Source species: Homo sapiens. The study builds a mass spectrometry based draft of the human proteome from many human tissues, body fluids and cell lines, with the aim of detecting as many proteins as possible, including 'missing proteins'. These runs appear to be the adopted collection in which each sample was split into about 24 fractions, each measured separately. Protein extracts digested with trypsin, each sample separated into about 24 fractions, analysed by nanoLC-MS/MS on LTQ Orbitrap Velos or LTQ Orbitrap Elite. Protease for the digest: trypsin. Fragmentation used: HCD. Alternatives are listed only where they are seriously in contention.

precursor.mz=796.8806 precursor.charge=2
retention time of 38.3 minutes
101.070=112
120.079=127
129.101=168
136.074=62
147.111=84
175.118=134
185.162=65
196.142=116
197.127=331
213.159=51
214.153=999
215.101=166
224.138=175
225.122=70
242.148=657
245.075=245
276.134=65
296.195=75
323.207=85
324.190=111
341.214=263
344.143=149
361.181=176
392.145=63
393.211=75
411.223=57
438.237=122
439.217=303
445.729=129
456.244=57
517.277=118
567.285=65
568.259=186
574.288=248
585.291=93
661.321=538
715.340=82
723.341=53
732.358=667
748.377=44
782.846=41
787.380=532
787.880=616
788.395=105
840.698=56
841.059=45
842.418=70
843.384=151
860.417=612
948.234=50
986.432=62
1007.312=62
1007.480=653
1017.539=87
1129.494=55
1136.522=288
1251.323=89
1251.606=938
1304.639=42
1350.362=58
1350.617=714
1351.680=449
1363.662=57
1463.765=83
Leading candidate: QLVDEFQASGGVGER with an M+1 precursor
P(correct): 90%
Mods: none
Source protein: Carnitine O-acetyltransferase (CRAT, P43155)
Species: Homo sapiens
Order taken from the database: Q1-L2, G11-V12, G13-E14
Fragment ions: 175.12 (y1); 361.18 (y3); 517.28 (y5); 574.29 (y6); 661.32 (y7); 1007.48 (y10); 1136.52 (y11); 1350.62 (y13); 242.15 (b2); 341.21 (b3); 456.24 (b4); 585.29 (b5); 732.36 (b6); 860.42 (b7); 715.34 (y8-NH3); 842.42 (y9-H2O); 723.34 (y14-H2O++); 224.14 (b2-H2O); 225.12 (b2-NH3); 323.21 (b3-H2O); 324.19 (b3-NH3); 438.24 (b4-H2O); 439.22 (b4-NH3); 568.26 (b5-NH3); 843.38 (b7-NH3); 101.07 (a1); 214.15 (a2); 787.38 (precursor-H2O++); 787.88 (precursor-NH3++); 185.16 (internal LV-CO); 213.16 (internal LV); 215.10 (internal VD); 245.08 (internal DE); 276.13 (internal FQ); 344.14 (internal VDE); 392.15 (internal DEF); 120.08 (imm F)